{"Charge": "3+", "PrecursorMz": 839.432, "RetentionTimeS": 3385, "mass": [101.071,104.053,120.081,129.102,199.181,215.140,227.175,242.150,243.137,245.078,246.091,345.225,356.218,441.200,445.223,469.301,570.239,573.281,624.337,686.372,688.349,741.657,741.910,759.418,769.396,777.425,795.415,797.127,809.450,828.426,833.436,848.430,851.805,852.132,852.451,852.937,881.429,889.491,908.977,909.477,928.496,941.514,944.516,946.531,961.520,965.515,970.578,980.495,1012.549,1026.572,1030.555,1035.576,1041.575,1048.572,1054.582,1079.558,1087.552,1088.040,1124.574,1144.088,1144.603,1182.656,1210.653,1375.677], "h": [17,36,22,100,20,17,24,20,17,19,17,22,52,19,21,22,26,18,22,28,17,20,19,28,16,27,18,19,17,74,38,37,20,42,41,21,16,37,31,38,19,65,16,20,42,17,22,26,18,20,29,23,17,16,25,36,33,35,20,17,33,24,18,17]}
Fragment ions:
- 356.218: int ELL
- 961.520: y9
- 833.436: prec-H2O 3+
- 909.477: b8-H2O
- 848.430: y8
- 104.053: immonium M
- 1087.552: y19 2+
- 908.977: y16 2+
- 570.239: b5-NH3
- 345.225: y3
- 1124.574: y10
- 441.200: b4-NH3
- 795.415: y14 2+
- 965.515: y17 2+
- 101.071: a1
- 1144.088: y20 2+
- 688.349: y12 2+
- 1375.677: y12
- 769.396: b13-H2O 2+
Assignment: QTIDELLNTINHYLGMSIDLGR
ID confidence: 0.90
Lower-ranked matches: none
Modifications: none
Calculated mass: 2515.2741 Da
From protein: YlbF family regulator (Amuc_1588, B2ULM1)
Protein positions: 96-117
Protein's organism: Akkermansia muciniphila
Measured neutral mass: 2515.274 Da

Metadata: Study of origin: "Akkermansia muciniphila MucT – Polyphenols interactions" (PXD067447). Derived from Akkermansia muciniphila ATCC BAA-835. Sample conditions: strain: MucT (ATCC BAA-835); material: cells; medium: basal medium; treatment: vehicle control; time: 21 h. enzyme=trypsin. Mass spectrometer Orbitrap Exploris 480, fragmentation HCD.